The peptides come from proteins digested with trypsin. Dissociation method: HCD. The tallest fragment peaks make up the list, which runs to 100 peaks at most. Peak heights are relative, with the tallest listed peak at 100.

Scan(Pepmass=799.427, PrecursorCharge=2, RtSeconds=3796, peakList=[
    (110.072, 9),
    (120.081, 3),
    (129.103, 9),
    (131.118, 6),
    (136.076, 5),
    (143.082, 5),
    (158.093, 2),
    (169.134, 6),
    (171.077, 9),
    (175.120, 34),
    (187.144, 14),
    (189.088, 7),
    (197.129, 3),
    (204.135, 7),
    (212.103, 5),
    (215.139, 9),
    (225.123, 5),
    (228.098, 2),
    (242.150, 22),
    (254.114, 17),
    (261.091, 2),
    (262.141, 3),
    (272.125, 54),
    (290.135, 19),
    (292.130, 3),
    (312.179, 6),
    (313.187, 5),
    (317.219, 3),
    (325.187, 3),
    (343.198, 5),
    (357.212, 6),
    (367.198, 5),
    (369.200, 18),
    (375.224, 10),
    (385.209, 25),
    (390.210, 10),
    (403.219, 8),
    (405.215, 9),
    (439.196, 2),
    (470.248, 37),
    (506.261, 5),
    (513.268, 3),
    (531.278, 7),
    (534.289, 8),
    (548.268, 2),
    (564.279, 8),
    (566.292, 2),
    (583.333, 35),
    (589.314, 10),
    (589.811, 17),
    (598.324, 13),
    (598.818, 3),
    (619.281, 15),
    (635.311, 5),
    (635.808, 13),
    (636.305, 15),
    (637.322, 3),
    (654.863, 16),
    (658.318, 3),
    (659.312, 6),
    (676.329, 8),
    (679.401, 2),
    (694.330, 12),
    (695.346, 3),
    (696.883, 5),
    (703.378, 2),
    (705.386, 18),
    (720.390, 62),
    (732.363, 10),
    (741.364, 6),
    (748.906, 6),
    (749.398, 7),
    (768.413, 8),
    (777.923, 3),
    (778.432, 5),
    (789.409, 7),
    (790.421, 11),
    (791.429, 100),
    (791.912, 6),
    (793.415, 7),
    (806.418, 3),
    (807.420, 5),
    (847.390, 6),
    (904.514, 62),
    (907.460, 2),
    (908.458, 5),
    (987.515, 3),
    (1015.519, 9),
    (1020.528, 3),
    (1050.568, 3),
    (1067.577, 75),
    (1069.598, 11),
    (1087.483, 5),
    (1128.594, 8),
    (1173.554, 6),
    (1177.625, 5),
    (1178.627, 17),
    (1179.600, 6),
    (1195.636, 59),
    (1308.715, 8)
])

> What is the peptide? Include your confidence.
  TSTIQYLAHITGHR, 99%

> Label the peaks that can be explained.
y(1) +R (175.120); y(2) +H (312.179); y(3) +G (369.200); y(4) +T (470.248); y(5) +I (583.333); y(6) +H (720.390); y(7) +A (791.429); y(8) +L (904.514); y(9) +Y (1067.577); y(9)(2+) (534.289); y(10) +Q (1195.636); y(10)(2+) (598.324); y(11) +I (1308.715); y(11)(2+) (654.863); y(12)(2+) +T (705.386); y(13)(2+) +S (748.906); b(2) +TS (189.088); b(3) +T (290.135); b(4) +I (403.219); b(5) +Q (531.278); b(7) +YL (807.420); b(9) +AH (1015.519); y(1)-17 (158.093); y(10)-18 (1177.625); y(10)-18(2+) (589.314); y(10)-17(2+) (589.811); b(2)-18 (171.077); b(3)-18 (272.125); b(4)-18 (385.209); b(5)-18 (513.268); b(6)-18 (676.329); b(7)-18 (789.409); a(3) (262.141); a(4) (375.224); prec-18(2+) (790.421); int. TI-28 (187.144); int. TI-18 (197.129); int. TI (215.139); int. IQ (242.150); int. QY (292.130); int. TIQ-18 (325.187); int. TIQ (343.198); int. IQY (405.215); int. TIQY (506.261); imm H (110.072); imm Y (136.076)